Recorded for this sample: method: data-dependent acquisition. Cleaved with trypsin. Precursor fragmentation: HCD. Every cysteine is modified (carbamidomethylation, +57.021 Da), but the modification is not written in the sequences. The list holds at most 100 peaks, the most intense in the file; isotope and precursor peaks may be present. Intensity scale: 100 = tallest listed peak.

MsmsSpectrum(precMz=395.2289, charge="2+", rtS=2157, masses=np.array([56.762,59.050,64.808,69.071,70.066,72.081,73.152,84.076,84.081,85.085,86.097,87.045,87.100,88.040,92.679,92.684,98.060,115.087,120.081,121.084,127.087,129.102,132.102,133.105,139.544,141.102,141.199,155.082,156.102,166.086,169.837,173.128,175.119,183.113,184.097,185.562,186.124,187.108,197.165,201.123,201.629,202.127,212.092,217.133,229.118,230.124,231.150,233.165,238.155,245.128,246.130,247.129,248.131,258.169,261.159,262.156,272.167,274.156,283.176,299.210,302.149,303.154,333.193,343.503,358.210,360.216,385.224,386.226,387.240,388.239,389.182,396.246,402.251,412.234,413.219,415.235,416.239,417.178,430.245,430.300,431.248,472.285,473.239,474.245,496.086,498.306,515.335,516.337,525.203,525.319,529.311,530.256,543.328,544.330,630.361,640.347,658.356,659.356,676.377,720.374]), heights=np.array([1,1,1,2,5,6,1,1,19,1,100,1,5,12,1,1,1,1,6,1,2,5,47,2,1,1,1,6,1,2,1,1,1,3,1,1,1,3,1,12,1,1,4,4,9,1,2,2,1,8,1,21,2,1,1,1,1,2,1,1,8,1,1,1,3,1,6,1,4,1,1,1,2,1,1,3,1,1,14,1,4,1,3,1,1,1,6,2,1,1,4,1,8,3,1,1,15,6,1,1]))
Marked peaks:
86.097,immonium L/I
132.102,y1
247.129,y2
84.081,immonium K-NH3
658.356,b6
430.245,b4
88.040,immonium D
229.118,y2-H2O
543.328,b5
245.128,int(PF)
302.149,int(GPF)
120.081,immonium F
659.356,b6 M+1
155.082,int(GP)
515.335,a5
70.066,immonium P
87.100,immonium L/I M+1
217.133,int(PF-CO)
431.248,b4 M+1
544.330,b5 M+1
415.235,int(GPFI)
358.210,int(PFI)
473.239,int(PFID)
233.165,int(FI-CO)
248.131,y2 M+1
127.087,int(GP-CO)
402.251,a4
516.337,a5 M+1
133.105,y1 M+1
85.085,immonium K-NH3 M+1
186.124,b2
303.154,int(GPF) M+1
412.234,b4-H2O
413.219,b4-NH3
640.347,b6-H2O
360.216,y3
246.130,int(PF) M+1
272.167,b5(2+)
261.159,int(FI)
230.124,y2-H2O M+1
474.245,int(PFID) M+1
525.319,b5-H2O
416.239,int(GPFI) M+1
121.084,immonium F M+1
630.361,a6
283.176,b3
ID: KGPFIDL
Chance of being right: 0.90
Modified residues: none; Calculated mass: 788.4432 Da; Intensity explained: 81%; Bond coverage: 5 of 6